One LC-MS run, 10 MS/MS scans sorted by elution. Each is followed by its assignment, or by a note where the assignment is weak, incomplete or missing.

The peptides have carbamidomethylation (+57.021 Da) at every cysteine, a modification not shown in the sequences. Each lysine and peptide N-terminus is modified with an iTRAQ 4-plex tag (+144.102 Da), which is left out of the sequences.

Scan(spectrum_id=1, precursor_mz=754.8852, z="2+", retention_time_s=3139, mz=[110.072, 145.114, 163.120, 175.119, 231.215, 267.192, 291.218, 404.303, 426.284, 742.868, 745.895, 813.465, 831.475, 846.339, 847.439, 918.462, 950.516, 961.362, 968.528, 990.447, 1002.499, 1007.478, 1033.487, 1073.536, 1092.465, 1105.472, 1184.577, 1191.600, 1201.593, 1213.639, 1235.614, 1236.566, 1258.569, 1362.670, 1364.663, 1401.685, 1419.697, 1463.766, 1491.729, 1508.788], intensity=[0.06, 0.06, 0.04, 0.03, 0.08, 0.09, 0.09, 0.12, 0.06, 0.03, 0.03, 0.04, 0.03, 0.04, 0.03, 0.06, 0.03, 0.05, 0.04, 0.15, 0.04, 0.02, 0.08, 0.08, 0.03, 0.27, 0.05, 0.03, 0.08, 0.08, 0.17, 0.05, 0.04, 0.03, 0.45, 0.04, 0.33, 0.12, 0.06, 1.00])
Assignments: 291.218 is y1; 404.303 is y2; 1002.499 is y7; 1073.536 is y8; 1201.593 is y9; 990.447 is b7; 1105.472 is b8; 1184.577 is y9-17
Best match: YQAFQADDIK and a sodium ion in place of a proton (+21.982 Da), position not fixed by the fragments
Posterior probability: 90%

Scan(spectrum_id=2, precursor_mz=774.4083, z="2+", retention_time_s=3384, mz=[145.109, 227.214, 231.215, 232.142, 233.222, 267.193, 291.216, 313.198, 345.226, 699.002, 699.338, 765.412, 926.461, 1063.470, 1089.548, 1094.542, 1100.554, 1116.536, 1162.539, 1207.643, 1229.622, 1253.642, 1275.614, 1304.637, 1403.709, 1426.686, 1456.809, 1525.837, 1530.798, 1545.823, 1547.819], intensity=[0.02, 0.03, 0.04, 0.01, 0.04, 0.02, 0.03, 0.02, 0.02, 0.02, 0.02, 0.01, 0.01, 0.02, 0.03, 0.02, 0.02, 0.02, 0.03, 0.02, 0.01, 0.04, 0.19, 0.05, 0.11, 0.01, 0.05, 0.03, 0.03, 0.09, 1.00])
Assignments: 291.216 is y1; 1100.554 is y8; 1304.637 is y10; 1229.622 is y9-18; 1089.548 is b9-17; 765.412 is precursor-18^2; 145.109 is whole tag
Best match: VGFYNPVANEK, carrying a sodium ion in place of a proton (+21.982 Da) at an undetermined site
Posterior probability: 40%
Other candidates: another sequence or form (60%)

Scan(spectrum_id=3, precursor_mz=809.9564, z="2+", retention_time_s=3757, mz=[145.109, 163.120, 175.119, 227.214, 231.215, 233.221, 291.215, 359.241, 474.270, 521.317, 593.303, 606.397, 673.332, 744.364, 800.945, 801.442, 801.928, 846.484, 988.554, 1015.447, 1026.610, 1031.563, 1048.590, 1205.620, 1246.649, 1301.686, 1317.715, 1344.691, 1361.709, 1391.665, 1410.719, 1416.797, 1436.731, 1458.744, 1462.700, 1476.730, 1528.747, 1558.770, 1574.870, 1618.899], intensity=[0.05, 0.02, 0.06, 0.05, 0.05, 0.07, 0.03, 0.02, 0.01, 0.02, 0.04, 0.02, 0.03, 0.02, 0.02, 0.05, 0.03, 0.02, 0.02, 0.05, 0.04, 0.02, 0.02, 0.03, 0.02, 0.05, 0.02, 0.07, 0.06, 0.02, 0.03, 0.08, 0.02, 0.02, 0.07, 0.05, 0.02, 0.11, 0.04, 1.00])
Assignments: 175.119 is y1; 1026.610 is y10; 1361.709 is y13; 593.303 is b4; 1246.649 is b11; 1344.691 is y13-17; 800.945 is precursor-18^2; 801.442 is precursor-17^2; 1618.899 is precursor; 145.109 is whole tag
Best match: IPTDNGLQAVAVVR with a sodium ion in place of a proton (+21.982 Da) (unlocalised)
Posterior probability: 40%
Other candidates: another sequence or form (60%)

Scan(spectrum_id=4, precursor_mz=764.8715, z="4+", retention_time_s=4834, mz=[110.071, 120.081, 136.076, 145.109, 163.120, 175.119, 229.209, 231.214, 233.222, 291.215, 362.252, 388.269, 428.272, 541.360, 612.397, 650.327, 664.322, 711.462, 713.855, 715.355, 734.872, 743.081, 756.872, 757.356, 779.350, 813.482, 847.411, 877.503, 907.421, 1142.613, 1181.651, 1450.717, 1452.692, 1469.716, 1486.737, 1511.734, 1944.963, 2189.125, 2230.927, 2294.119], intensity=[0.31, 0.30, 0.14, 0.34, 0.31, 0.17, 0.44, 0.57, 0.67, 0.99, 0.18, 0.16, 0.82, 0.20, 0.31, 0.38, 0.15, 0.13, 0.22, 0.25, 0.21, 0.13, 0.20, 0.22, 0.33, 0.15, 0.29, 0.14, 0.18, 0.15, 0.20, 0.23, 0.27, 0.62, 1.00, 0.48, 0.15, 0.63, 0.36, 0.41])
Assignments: 291.215 is y1; 428.272 is y2; 541.360 is y3; 612.397 is y4; 711.462 is y5; 664.322 is b4; 779.350 is b5; 907.421 is b7; 715.355 is b5-64; 110.071 is immonium H; 120.081 is immonium F; 136.076 is immonium Y; 145.109 is whole tag
Best match: QM[Oxidation]MLDAGFDSVDYHN[Deamidated]MSAGIVALHK as its M+1 isotope
Posterior probability: 55%
Other candidates: QM[Oxidation]MLDAGFDSVDYHNMSAGIVALHK as its M+2 isotope (25%); QMM[Oxidation]LDAGFDSVDYHNMSAGIVALHK as its M+2 isotope (10%)

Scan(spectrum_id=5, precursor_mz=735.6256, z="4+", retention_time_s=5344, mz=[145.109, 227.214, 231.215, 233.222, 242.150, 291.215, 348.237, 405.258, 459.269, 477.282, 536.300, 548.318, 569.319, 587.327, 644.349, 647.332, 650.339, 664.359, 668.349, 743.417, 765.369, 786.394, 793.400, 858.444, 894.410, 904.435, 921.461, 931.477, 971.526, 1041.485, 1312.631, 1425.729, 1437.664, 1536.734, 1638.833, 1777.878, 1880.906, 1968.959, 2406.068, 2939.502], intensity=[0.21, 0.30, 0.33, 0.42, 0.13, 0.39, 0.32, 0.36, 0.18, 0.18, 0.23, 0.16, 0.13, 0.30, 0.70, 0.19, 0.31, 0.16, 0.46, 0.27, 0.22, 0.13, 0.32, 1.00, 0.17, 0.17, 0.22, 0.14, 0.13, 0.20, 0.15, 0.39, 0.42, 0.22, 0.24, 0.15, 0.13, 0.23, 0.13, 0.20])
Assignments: 291.215 is y1; 405.258 is y2; 536.300 is y3; 664.359 is y4; 793.400 is y5; 921.461 is y6; 1968.959 is y15; 459.269 is b3; 587.327 is b4; 644.349 is b5; 743.417 is b6; 858.444 is b7; 971.526 is b8; 1437.664 is b12; 1536.734 is b13; 1777.878 is b15; 647.332 is y4-17; 904.435 is y6-17; 569.319 is b4-18; 242.150 is internal LQ; 145.109 is whole tag
Best match: LNSQGVDLSNENVLQQLQEQMNK, carrying a sodium ion in place of a proton (+21.982 Da) at an undetermined site
Posterior probability: 90%

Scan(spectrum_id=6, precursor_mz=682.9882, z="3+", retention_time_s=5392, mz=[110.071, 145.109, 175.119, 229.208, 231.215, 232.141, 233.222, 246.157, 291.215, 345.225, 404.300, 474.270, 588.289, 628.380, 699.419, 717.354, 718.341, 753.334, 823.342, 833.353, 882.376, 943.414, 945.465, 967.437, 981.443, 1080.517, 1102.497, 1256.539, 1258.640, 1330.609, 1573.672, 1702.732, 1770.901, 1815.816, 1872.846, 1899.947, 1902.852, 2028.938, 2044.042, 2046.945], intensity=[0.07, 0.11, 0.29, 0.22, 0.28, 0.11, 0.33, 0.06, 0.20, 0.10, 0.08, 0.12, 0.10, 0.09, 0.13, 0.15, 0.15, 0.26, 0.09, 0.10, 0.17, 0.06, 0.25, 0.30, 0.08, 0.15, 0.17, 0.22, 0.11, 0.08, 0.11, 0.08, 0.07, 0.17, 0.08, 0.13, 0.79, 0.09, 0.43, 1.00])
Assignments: 175.119 is y1; 753.334 is y6; 882.376 is y7; 981.443 is y8; 1080.517 is y9; 1330.609 is y11; 1573.672 is y13; 1702.732 is y14; 1815.816 is y15; 232.141 is b1; 345.225 is b2; 474.270 is b3; 717.354 is b5; 967.437 is b7; 1872.846 is b15; 2046.945 is precursor; 145.109 is whole tag
Best match: SLENELDVVEGMQFDR and a sodium ion in place of a proton (+21.982 Da), position not fixed by the fragments
Posterior probability: 90%

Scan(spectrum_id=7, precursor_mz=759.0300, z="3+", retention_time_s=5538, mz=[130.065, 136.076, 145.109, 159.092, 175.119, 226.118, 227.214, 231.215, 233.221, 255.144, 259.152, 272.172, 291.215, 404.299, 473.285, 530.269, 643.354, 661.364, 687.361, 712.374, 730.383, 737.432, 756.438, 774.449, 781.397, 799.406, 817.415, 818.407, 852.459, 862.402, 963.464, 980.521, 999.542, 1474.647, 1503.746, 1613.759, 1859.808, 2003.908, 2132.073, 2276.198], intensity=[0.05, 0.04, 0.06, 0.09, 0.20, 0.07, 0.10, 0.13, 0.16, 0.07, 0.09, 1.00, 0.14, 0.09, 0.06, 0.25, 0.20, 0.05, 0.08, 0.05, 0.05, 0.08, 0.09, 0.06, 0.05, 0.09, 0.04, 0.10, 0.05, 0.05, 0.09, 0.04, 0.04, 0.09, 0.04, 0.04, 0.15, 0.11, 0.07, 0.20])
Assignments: nothing assigned
Best match: no reliable match

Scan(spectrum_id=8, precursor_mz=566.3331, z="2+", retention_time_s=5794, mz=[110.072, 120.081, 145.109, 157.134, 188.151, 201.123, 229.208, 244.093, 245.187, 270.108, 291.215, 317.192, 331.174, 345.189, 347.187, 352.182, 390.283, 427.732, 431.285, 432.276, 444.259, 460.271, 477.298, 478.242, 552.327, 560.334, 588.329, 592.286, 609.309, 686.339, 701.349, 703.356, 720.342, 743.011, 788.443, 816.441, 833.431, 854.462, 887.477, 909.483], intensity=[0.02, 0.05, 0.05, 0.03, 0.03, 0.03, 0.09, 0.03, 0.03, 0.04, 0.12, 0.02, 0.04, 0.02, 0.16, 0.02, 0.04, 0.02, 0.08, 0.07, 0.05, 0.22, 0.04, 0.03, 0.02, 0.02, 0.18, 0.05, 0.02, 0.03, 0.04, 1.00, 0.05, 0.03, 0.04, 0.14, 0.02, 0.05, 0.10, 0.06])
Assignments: 245.187 is y2; 347.187 is b2; 460.271 is b3; 588.329 is b4; 703.356 is b5; 816.441 is b6; 887.477 is b7; 188.151 is a1; 432.276 is a3; 560.334 is a4; 788.443 is a6; 244.093 is internal QD; 145.109 is whole tag
Best match: AMLQDIAIL
Posterior probability: 99%

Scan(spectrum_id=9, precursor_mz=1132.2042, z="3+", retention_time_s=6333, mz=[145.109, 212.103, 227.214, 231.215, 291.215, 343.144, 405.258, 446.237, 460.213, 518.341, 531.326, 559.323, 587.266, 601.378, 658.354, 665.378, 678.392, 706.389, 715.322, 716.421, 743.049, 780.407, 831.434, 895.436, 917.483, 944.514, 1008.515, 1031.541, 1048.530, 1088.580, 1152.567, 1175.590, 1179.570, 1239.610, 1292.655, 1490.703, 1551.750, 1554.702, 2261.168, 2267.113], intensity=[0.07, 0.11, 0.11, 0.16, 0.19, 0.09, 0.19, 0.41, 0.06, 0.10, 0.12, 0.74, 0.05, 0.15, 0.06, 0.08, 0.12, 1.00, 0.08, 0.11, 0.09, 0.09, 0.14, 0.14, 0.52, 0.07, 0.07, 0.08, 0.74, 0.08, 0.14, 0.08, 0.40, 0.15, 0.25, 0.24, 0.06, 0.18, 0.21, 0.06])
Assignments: 291.215 is y1; 405.258 is y2; 518.341 is y3; 665.378 is y4; 780.407 is y5; 895.436 is y6; 1008.515 is y7; 1152.567 is y9; 1239.610 is y10; 1554.702 is y13; 446.237 is b3; 559.323 is b4; 706.389 is b5; 917.483 is b7; 1048.530 is b8; 1179.570 is b9; 1292.655 is b10; 1551.750 is b12; 601.378 is y4-64; 831.434 is y6-64; 944.514 is y7-64; 1490.703 is y13-64; 531.326 is a4; 678.392 is a5; 212.103 is internal PN; 343.144 is internal PNM; 587.266 is internal PNMML; 715.322 is internal PNMMLQ; 145.109 is whole tag
Best match: ATELFPNMMLQMSSIGEESGSLDDM[Oxidation]LNK as its M+2 isotope
Posterior probability: 99%

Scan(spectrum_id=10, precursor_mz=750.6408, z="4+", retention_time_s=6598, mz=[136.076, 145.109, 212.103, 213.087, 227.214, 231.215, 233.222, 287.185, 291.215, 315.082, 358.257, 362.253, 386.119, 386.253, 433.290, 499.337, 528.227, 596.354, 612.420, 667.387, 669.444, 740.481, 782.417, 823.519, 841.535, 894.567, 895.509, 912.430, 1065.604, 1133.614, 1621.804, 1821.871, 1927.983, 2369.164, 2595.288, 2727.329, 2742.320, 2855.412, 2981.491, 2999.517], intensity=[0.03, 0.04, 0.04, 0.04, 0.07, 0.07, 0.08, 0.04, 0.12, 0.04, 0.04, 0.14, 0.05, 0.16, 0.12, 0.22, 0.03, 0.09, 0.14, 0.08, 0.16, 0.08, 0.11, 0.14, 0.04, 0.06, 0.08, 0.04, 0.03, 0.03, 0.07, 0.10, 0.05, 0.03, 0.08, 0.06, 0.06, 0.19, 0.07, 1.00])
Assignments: 291.215 is y1; 362.253 is y2; 433.290 is y3; 596.354 is y4; 667.387 is y5; 782.417 is y6; 895.509 is y7; 1065.604 is y9; 1927.983 is y17; 287.185 is b2; 386.253 is b3; 499.337 is b4; 612.420 is b5; 669.444 is b6; 740.481 is b7; 841.535 is b8; 1621.804 is b15; 1821.871 is b17; 823.519 is b8-18; 358.257 is a3; 136.076 is immonium Y; 145.109 is whole tag
Best match: AAVLLGATACPDLSDAELAVLDAYAAK with a sodium ion in place of a proton (+21.982 Da); the site is not settled
Posterior probability: 90%

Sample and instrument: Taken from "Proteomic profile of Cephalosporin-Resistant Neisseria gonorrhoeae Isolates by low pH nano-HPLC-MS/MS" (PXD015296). Source organism: Neisseria gonorrhoeae. Sample conditions: material: cells; medium: GC agar; time: 20 h growth; extract: whole-cell lysate, tryptic peptides; itraq channels: reference strain ATCC 49226 (114) and three cephalosporin-resistant clinical isolates (115, 116, 117). Peptides were generated by digestion with trypsin. Spectra from Q Exactive.